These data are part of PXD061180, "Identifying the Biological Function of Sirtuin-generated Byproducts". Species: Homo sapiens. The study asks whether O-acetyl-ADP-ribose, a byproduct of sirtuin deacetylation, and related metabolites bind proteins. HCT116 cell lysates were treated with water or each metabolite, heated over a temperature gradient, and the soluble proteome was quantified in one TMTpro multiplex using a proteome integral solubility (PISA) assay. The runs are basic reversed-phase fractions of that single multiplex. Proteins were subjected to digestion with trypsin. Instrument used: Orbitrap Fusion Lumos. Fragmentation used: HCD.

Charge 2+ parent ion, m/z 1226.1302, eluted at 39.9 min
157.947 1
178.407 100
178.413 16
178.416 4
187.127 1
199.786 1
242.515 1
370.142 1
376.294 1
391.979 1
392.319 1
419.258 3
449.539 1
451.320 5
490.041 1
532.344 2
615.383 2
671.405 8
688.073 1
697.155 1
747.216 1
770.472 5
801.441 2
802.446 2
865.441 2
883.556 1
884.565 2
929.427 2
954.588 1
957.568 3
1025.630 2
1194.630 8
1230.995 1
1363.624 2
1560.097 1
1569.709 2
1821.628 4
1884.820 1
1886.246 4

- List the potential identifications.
  [TMTpro]-NLM[Oxidation]ADGTC[Carbamidomethyl]QDAAIVGYK[TMTpro]
Estimated probability: 0.99

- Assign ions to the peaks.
  - y1, 451.320
- y3, 671.405
- y4, 770.472
- y5, 883.556
- y6, 954.588
- y7, 1025.630
- b1, 419.258
- b2, 532.344
- b5, 865.441
- b5-CH4SO, 801.441

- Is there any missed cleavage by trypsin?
  None were missed.

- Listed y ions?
  y1, y3, y4, y5, y6 and y7.